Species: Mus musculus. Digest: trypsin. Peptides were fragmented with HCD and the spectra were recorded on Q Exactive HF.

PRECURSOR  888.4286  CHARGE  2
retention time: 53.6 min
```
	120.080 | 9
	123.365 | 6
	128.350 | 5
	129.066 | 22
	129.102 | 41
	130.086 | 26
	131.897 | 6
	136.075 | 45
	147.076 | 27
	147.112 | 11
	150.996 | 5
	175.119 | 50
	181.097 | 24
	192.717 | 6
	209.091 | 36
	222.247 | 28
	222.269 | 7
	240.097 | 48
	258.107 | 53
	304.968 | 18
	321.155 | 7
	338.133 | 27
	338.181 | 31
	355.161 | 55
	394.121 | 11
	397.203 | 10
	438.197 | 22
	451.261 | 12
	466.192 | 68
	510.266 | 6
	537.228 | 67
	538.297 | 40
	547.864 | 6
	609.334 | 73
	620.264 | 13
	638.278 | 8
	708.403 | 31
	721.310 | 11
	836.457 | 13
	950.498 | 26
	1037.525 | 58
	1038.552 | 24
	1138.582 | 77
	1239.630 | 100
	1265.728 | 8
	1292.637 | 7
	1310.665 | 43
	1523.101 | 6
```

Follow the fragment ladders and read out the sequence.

From precursor m/z 888.4286 and charge 2+, the neutral mass comes to 1774.843 Da.

y ladder, starting at 19.018 for water plus a proton, read from the C-terminus:
y1 175.119: +156.101 = R
y2 338.181: +163.062 = Y
y3 451.261: +113.080 = L/I
y4 538.297: +87.036 = S
y5 609.334: +71.037 = A
y6 708.403: +99.069 = V
y7 836.457: +128.054 = Q
y8 950.498: +114.041 = N
y9 1037.525: +87.027 = S
y10 1138.582: +101.057 = T
y11 1239.630: +101.048 = T
y12 1310.665: +71.035 = A
Gap from the last y ion to MH+: 465.18 = an unread stretch

b-ion ladder, read starting at the N-terminus, from a single proton (1.007):
b2 209.091: +208.084 = a gap (could be A + H, in either order)
b3 338.133: +129.042 = E
b4 466.192: +128.059 = Q
b5 537.228: +71.036 = A
b6 638.278: +101.050 = T

These singly charged ions give only part of the sequence: {208.084}EQATTSNQVASLYR. L is written for L/I.

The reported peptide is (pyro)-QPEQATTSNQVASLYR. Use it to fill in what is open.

Gap 208.084 -> (pyro)-QP (208.085)
Whole peptide: calculated 1774.849 Da, measured 1774.843.

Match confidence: almost certain
Annotation: 1239.630 y11, 1138.582 y10, 609.334 y5, 466.192 b4, 537.228 b5, 1037.525 y9, 355.161 internal PEQ, 258.107 internal EQ, 175.119 y1, 240.097 internal EQ-H2O, 136.075 imm Y, 1310.665 y12, 538.297 y4, 209.091 b2, 338.181 y2, 708.403 y6, 338.133 b3, 950.498 y8, 181.097 a2, 438.197 a4, 620.264 b6-H2O, 836.457 y7, 451.261 y3, 721.310 b7-H2O, 638.278 b6, 321.155 y2-NH3, 510.266 y9-H2O++